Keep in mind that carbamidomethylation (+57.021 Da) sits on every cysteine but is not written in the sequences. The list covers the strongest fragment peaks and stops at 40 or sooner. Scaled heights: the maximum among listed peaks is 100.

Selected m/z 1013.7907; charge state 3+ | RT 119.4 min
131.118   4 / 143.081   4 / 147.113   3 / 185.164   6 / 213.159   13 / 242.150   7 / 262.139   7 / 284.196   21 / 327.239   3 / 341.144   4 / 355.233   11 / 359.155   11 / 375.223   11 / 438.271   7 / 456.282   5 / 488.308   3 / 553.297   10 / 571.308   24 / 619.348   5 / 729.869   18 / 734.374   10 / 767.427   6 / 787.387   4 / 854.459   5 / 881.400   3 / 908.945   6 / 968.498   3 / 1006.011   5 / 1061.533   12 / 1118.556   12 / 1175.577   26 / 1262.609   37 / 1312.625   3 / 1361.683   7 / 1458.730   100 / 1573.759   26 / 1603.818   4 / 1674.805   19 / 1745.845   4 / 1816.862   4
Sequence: LQGYEDGYFVGGCLFDHVTPDMDIYK [low, 60%]
Peak labels:
242.150 → b2
881.400 → y7
147.113 → y1

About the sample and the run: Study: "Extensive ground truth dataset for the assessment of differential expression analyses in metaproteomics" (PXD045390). Proteolysis was carried out with trypsin. Spectra from Orbitrap Exploris 480, fragmentation method HCD.